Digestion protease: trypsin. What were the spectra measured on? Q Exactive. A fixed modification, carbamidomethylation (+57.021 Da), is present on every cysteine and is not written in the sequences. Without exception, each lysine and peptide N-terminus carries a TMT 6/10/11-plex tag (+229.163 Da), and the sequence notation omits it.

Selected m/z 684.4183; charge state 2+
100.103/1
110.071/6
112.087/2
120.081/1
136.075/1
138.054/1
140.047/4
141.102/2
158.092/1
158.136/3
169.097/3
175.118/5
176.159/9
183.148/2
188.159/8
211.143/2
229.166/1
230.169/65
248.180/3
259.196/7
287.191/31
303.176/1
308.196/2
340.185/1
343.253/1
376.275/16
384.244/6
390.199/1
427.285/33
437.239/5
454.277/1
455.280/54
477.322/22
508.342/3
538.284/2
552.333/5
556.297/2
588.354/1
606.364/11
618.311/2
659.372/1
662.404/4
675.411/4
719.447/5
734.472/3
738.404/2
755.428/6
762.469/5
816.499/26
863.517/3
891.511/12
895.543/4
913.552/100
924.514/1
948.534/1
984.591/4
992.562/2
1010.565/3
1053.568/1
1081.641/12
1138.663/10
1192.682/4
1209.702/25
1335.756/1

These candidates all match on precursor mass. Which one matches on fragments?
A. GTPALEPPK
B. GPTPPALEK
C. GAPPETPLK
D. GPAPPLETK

D fits best. Matching the b and y ions to the spectrum gives 4 for A, 7 for B, 8 for C and 15 for D.

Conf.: firm
Fragment ions:
376.275: y1
477.322: y2
606.364: y3
719.447: y4
816.499: y5
913.552: y6
984.591: y7
1081.641: y8
287.191: b1
384.244: b2
455.280: b3
552.333: b4
762.469: b6
891.511: b7
992.562: b8
588.354: y3-H2O
895.543: y6-H2O
259.196: a1
427.285: a3
734.472: a6
863.517: a7
675.411: precursor-H2O++
141.102: internal-PA-CO
169.097: internal-PA
183.148: internal-PL-CO
211.143: internal-PL
308.196: internal-PPL
340.185: internal-PLE
437.239: internal-PPLE
538.284: internal-PPLET
230.169: whole tag